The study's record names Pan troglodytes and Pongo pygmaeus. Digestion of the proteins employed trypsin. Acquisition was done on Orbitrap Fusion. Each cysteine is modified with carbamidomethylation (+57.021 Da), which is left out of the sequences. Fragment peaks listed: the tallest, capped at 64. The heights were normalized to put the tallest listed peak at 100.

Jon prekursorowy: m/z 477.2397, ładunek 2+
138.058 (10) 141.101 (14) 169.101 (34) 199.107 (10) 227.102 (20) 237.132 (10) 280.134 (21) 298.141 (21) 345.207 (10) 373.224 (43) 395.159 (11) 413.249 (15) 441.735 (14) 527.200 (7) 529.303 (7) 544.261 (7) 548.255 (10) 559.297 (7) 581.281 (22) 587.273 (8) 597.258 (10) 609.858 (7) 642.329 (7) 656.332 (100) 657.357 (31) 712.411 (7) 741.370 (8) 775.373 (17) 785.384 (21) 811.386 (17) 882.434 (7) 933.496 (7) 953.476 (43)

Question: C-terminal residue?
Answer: Arginine (R).

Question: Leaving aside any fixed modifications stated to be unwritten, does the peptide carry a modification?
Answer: Negative.

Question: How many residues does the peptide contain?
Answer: Its length is 9 residues.

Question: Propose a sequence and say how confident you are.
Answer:
1. APEPADPTR, 99%

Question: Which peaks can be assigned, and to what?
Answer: {"y6": 656.33, "y3": 373.22, "parent": 953.48, "y7": 785.38, "b3-18": 280.13, "b3": 298.14, "a2": 141.10, "y8": 882.43}

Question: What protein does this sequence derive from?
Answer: T0149385 isoform 1 (CK820_G0042338, A0A6D2VZX4, Pan troglodytes), residues 101 to 109.